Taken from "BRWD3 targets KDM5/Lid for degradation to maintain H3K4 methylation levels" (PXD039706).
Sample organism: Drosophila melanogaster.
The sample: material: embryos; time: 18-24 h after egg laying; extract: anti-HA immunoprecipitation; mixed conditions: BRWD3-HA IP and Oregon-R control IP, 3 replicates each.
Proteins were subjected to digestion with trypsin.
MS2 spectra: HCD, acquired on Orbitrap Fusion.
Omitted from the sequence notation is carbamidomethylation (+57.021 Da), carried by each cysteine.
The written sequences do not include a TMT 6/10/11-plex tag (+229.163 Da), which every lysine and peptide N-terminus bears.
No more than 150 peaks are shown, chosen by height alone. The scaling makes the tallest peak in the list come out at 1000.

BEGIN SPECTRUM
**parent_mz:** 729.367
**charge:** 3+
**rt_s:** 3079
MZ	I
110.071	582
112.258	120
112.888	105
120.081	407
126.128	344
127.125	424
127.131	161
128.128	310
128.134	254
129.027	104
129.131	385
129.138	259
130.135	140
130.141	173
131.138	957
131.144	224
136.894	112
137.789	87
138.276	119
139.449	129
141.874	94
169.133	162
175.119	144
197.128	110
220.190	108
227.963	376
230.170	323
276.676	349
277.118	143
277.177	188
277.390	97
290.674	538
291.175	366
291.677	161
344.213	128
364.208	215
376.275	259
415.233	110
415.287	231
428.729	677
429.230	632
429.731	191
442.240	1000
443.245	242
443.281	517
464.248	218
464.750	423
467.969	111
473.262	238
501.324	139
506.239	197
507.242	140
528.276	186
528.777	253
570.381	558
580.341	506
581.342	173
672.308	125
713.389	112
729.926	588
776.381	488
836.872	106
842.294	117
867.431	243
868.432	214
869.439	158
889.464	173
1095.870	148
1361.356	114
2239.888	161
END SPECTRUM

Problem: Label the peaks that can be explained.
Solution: 175.119 = y1 +R | 506.239 = y4 +PSM(+15.99) | 344.213 = b1 +N | 443.281 = b2 +V | 580.341 = b3 +H | 290.674 = b3^2 | 364.208 = b4^2 +F | 428.729 = b5^2 +E | 464.248 = b6^2 +A | 528.276 = b7^2 +Q | 889.464 = b14^2 | 442.240 = y4-CH4SO | 867.431 = y8-CH4SO | 415.287 = a2 | 110.071 = imm H | 120.081 = imm F | 230.170 = tag ion | 126.128 = reporter | 127.125 = reporter | 127.131 = reporter | 128.128 = reporter | 128.134 = reporter | 129.131 = reporter | 129.138 = reporter | 130.135 = reporter | 130.141 = reporter | 131.138 = reporter | 131.144 = reporter | 291.175 = b3^2 M+1 | 291.677 = b3^2 M+2 | 429.230 = b5^2 M+1 | 429.731 = b5^2 M+2 | 443.245 = y4-CH4SO M+1 | 507.242 = y4 M+1 | 581.342 = b3 M+1 | 868.432 = y8-CH4SO M+1 | 869.439 = y8-CH4SO M+2

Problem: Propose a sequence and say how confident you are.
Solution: NVHFEAQVTPVNDPSM(+15.99)R (confidence 0.99)

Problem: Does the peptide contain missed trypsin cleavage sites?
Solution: No site was missed.

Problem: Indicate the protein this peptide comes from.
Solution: Titin (sls, Q9I7U4), residues 768 to 784.